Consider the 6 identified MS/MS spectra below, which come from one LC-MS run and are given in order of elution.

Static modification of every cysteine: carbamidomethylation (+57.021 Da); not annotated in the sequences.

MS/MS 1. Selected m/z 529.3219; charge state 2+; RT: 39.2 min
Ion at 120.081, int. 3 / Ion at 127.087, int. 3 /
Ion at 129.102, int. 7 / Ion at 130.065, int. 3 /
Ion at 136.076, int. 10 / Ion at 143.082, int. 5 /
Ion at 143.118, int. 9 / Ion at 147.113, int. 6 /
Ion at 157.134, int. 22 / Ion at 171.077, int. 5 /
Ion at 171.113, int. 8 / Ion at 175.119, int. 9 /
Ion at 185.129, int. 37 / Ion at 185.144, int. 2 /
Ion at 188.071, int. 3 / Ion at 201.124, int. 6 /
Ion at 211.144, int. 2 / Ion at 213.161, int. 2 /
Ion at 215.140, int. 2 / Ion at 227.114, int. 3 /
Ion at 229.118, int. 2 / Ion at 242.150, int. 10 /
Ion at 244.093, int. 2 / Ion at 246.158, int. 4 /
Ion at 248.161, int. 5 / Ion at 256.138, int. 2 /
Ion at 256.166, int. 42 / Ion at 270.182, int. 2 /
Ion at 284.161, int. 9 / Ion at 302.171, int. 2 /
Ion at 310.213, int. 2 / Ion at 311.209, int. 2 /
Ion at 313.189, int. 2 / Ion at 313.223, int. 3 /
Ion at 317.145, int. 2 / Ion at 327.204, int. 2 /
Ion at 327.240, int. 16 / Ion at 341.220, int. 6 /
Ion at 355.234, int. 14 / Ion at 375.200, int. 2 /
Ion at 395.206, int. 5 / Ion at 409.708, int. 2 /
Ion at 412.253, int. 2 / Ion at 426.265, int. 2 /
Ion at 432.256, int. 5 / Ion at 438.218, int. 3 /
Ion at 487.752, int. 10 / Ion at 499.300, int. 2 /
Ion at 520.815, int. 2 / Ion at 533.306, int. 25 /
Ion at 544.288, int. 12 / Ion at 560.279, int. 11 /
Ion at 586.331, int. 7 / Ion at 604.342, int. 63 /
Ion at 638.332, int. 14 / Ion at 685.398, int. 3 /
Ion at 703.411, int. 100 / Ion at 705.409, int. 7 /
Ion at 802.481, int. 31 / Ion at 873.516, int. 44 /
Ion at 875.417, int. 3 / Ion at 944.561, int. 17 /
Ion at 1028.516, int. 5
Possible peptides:
  IAAVVATSVAR (confidence 99%)
Peak identities: 175.119 [y1] | 246.158 [y2] | 432.256 [y4] | 533.306 [y5] | 604.342 [y6] | 703.411 [y7] | 802.481 [y8] | 873.516 [y9] | 944.561 [y10] | 185.129 [b2] | 256.166 [b3] | 355.234 [b4] | 586.331 [y6-H2O] | 685.398 [y7-H2O] | 157.134 [a2] | 327.240 [a4] | 143.082 [AA internal] | 143.118 [AV-CO internal] | 171.113 [AV internal] | 242.150 [AAV internal] | 270.182 [AVV internal] | 341.220 [AAVV internal]

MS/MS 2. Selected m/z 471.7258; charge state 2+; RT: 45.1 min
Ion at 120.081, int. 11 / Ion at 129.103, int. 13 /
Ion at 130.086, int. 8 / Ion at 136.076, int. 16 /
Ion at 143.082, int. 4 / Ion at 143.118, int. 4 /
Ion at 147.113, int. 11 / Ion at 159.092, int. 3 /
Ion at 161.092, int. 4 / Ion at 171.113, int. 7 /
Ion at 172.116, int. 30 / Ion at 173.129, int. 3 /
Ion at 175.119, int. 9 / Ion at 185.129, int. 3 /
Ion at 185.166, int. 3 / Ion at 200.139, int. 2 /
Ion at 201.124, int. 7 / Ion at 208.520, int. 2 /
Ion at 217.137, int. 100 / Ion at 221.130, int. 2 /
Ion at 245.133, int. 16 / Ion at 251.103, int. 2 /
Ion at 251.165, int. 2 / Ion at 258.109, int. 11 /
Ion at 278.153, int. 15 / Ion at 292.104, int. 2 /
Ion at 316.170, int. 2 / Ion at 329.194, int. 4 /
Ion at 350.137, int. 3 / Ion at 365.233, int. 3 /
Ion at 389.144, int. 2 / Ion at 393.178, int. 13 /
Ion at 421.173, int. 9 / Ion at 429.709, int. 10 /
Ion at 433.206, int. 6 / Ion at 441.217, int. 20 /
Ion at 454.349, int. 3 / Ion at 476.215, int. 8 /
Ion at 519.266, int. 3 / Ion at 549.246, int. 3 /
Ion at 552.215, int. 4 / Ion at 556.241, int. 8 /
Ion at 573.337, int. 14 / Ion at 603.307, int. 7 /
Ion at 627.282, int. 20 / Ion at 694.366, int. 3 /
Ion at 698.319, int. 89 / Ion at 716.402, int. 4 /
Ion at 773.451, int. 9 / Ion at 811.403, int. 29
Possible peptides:
  MLAADYMK (confidence 99%)
Peak identities: 147.113 [y1] | 278.153 [y2] | 441.217 [y3] | 556.241 [y4] | 627.282 [y5] | 698.319 [y6] | 811.403 [y7] | 245.133 [b2] | 316.170 [b3] | 129.103 [y1-H2O] | 130.086 [y1-NH3] | 217.137 [a2] | 143.082 [AA internal] | 185.129 [LA internal] | 258.109 [AAD internal] | 350.137 [ADY internal] | 421.173 [AADY internal] | 136.076 [imm Y]

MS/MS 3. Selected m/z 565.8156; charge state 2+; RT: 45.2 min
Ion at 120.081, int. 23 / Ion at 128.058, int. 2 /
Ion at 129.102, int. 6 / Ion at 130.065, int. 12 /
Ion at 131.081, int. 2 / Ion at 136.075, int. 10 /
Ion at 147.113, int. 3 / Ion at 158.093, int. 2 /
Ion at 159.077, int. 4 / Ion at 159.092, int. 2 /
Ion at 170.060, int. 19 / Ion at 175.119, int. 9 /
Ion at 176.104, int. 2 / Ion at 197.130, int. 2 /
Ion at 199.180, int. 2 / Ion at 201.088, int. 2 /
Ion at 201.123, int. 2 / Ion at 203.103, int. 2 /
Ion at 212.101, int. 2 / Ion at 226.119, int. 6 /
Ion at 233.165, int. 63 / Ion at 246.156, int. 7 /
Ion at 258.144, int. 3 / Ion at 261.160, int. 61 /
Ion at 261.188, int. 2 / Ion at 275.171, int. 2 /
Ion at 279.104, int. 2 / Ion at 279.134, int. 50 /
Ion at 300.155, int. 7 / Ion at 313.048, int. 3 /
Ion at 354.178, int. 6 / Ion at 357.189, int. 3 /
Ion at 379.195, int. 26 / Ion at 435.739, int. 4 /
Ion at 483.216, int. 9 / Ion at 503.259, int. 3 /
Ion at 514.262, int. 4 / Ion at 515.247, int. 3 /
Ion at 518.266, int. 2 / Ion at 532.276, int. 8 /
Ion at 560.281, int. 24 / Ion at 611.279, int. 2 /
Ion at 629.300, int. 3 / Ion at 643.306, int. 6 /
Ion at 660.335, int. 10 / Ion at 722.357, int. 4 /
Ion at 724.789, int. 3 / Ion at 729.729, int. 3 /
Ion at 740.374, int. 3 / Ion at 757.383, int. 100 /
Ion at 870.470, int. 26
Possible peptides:
  FLLPQQEQK (confidence 95%)
Peak identities: 147.113 [y1] | 275.171 [y2] | 532.276 [y4] | 660.335 [y5] | 757.383 [y6] | 379.195 [y6 2+] | 870.470 [y7] | 435.739 [y7 2+] | 261.160 [b2] | 129.102 [y1-H2O] | 258.144 [y2-NH3] | 514.262 [y4-H2O] | 515.247 [y4-NH3] | 643.306 [y5-NH3] | 233.165 [a2] | 226.119 [PQ internal] | 354.178 [PQQ internal] | 483.216 [PQQE internal] | 611.279 [PQQEQ internal] | 120.081 [imm F]

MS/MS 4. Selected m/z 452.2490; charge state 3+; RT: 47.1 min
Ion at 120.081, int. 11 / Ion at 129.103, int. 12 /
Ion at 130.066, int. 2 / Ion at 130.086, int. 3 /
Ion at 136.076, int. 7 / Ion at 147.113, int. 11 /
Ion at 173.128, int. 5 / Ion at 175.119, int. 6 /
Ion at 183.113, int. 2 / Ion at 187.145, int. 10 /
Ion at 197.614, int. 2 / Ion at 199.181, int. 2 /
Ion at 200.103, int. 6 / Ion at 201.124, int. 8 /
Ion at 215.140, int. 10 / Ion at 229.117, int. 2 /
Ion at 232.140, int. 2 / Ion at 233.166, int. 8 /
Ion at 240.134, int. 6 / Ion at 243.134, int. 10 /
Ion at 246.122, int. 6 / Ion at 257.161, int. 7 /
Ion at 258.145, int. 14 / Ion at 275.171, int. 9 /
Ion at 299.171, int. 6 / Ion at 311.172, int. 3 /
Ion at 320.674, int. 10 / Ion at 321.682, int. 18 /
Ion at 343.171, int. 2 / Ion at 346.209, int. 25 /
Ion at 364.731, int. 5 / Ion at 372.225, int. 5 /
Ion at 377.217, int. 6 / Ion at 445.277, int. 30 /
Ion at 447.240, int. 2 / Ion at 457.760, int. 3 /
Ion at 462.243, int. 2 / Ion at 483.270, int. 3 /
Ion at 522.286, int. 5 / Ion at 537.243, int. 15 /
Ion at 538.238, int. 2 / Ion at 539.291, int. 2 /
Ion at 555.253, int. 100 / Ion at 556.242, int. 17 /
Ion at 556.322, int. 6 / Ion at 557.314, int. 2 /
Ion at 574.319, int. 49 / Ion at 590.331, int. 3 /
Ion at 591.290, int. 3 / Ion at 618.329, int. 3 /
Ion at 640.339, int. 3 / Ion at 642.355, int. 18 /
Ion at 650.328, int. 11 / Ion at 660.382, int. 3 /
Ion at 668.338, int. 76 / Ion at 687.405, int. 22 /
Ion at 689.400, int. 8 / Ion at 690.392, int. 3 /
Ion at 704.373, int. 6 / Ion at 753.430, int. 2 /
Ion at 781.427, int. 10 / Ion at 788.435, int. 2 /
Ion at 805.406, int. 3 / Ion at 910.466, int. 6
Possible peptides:
  ERGPDILEVAQK (confidence 99%)
Peak identities: 147.113 [y1] | 275.171 [y2] | 346.209 [y3] | 445.277 [y4] | 574.319 [y5] | 687.405 [y6] | 343.171 [b3] | 555.253 [b5] | 668.338 [b6] | 781.427 [b7] | 910.466 [b8] | 129.103 [y1-H2O] | 130.086 [y1-NH3] | 257.161 [y2-H2O] | 258.145 [y2-NH3] | 537.243 [b5-H2O] | 650.328 [b6-H2O] | 640.339 [a6] | 753.430 [a7] | 200.103 [AQ internal] | 201.124 [DI-CO internal] | 215.140 [LE-CO internal] | 229.117 [DI internal] | 243.134 [LE internal] | 299.171 [VAQ internal]

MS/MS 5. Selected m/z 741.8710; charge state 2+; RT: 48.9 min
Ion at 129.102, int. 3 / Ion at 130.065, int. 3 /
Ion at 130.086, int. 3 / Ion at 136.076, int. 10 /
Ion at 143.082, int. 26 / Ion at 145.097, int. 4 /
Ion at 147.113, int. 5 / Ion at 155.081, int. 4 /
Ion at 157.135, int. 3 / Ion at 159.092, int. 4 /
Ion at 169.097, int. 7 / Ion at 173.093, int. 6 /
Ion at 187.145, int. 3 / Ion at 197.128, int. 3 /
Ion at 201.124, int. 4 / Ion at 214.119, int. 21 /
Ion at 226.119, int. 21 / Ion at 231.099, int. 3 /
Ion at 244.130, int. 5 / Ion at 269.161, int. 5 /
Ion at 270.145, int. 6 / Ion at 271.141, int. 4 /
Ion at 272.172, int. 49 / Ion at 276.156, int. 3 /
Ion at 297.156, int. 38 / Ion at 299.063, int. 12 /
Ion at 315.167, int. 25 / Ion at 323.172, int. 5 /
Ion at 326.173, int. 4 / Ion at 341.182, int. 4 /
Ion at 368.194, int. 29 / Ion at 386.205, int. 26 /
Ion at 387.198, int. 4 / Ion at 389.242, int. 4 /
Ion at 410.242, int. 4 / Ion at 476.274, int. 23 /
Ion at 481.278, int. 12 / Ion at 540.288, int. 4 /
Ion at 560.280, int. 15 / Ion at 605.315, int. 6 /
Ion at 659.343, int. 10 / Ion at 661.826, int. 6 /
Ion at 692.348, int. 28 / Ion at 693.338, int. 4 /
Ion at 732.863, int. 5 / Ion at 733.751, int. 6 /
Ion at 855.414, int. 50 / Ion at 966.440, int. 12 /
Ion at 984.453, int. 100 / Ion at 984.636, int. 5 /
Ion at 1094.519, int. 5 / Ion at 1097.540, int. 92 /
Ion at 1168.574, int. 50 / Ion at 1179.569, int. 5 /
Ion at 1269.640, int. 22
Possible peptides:
  AAATAIEYSESLEK (confidence 99%)
Peak identities: 147.113 [y1] | 276.156 [y2] | 389.242 [y3] | 476.274 [y4] | 605.315 [y5] | 692.348 [y6] | 855.414 [y7] | 984.453 [y8] | 1097.540 [y9] | 1168.574 [y10] | 143.082 [b2] | 214.119 [b3] | 315.167 [b4] | 386.205 [b5] | 129.102 [y1-H2O] | 130.086 [y1-NH3] | 966.440 [y8-H2O] | 661.826 [y12-H2O 2+] | 297.156 [b4-H2O] | 368.194 [b5-H2O] | 481.278 [b6-H2O] | 732.863 [parent-H2O 2+] | 145.097 [AT-CO internal] | 155.081 [AT-H2O internal] | 173.093 [AT internal] | 201.124 [SL internal] | 226.119 [AAT-H2O internal] | 244.130 [AAT internal] | 136.076 [imm Y]

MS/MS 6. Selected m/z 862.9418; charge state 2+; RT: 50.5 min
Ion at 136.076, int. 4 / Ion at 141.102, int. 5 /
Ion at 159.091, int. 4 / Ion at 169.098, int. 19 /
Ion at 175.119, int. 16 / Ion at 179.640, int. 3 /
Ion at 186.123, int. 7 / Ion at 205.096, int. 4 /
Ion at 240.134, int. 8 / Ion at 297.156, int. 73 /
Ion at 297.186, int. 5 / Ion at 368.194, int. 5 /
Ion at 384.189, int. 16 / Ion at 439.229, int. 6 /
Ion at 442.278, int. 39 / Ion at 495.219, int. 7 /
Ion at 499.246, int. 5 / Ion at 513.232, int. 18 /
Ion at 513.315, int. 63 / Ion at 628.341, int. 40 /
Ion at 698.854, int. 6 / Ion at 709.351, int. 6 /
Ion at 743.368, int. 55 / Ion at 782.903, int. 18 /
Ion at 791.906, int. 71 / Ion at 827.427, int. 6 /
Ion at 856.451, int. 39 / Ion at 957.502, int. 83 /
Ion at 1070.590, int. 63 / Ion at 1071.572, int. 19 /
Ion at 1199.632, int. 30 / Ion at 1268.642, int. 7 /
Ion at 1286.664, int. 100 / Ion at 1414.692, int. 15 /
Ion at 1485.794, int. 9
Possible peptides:
  AAPAQSELTLDDAPVAR (confidence 99%)
Peak identities: 175.119 [y1] | 442.278 [y4] | 513.315 [y5] | 628.341 [y6] | 743.368 [y7] | 856.451 [y8] | 957.502 [y9] | 1070.590 [y10] | 1199.632 [y11] | 1286.664 [y12] | 791.906 [y15 2+] | 827.427 [y16 2+] | 240.134 [b3] | 439.229 [b5] | 1268.642 [y12-H2O] | 698.854 [y13-H2O 2+] | 782.903 [y15-H2O 2+] | 141.102 [AP-CO internal] | 169.098 [AP internal] | 297.156 [PAQ internal] | 368.194 [APAQ internal] | 384.189 [PAQS internal] | 513.232 [PAQSE internal]

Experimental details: The proteins underwent trypsin digestion. Which instrument and fragmentation? Q Exactive and HCD.